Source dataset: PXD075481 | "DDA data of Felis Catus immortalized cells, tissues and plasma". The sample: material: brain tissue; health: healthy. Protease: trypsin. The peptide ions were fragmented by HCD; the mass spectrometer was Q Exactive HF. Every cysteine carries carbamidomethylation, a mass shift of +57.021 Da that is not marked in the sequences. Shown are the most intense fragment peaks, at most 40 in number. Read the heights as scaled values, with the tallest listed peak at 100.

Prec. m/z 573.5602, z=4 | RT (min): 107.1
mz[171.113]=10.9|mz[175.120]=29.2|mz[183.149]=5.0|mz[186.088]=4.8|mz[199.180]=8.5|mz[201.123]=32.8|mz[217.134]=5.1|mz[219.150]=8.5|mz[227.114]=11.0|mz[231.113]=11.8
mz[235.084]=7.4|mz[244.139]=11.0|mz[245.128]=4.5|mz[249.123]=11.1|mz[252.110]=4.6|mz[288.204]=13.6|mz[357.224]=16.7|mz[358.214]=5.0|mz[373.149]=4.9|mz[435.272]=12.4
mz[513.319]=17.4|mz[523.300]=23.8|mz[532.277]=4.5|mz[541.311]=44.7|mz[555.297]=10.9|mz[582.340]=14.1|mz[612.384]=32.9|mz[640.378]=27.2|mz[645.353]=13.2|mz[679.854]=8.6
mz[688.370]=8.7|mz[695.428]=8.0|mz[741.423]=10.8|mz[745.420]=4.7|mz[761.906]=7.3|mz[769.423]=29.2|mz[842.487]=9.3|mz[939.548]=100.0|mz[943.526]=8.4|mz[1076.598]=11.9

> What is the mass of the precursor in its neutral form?
2290.212 Da, where the mass equals 4 times (m/z − 1.00728).

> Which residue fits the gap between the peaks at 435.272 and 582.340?
That is a gap of 147.068, so it matches phenylalanine (F) (residue mass 147.068).

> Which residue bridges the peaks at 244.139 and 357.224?
The step is 113.085; leucine or isoleucine (L/I) has residue mass 113.084 and matches it.

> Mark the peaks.
175.120  y1 +R
288.204  y2 +I
435.272  y3 +F
582.340  y4 +F
695.428  y5 +L
842.487  y6 +F
939.548  y7 +P
1076.598  y8 +H
688.370  y11^2 +NAN
761.906  y12^2 +F
244.139  b2 +SR
357.224  b3 +L
541.311  b5 +PS
640.378  b6 +V
769.423  b7 +E
679.854  y11-17^2
227.114  b2-17
523.300  b5-18
513.319  a5
612.384  a6
741.423  a7
186.088  internal NA
217.134  internal PF-28
245.128  internal PF
252.110  internal NH
358.214  internal PFL
555.297  internal FLFF

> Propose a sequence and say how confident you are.
* SRLPSVEFNANHPFLFFIR (0.99)

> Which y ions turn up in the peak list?
y1, y2, y3, y4, y5, y6, y7, y8, y11 and y12.

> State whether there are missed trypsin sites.
The enzyme failed to cut after R2, giving a count of 1.